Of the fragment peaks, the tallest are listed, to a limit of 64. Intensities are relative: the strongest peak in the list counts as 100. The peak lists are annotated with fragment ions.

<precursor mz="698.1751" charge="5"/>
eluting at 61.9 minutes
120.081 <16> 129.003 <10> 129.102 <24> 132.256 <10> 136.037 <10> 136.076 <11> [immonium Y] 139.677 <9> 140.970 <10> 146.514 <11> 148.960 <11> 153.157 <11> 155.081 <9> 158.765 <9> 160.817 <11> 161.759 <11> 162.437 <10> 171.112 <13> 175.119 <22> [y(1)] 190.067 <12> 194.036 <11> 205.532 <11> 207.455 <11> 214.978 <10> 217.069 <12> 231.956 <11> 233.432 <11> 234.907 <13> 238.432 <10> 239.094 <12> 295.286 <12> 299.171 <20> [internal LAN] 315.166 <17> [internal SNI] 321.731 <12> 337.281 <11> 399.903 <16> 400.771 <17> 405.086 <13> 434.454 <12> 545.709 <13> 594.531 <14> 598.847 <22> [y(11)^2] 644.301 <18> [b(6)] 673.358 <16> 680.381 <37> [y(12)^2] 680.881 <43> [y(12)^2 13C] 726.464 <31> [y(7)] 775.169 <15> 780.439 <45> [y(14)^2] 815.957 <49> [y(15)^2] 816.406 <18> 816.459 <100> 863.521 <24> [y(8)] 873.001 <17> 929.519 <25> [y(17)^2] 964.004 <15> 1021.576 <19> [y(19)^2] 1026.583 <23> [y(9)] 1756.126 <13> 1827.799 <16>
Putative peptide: EKANSNIC(+57.02)TSQVLLANIASLYAVYHGPVGLKR (probable, 90%)
Modifications: carbamidomethylation on C8 | Molecular formula: C154H252N44O46S | Error: -1.8 ppm | Cleavages seen: 11 of 31 | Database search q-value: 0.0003 | Source protein: Glycine dehydrogenase (decarboxylating) (gcvP, P33195) | Location: 328-359

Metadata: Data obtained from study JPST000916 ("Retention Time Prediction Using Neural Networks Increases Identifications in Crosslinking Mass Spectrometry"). Taxon: Escherichia coli. Enzymatic digestion was performed using trypsin. These spectra were measured on Q Exactive.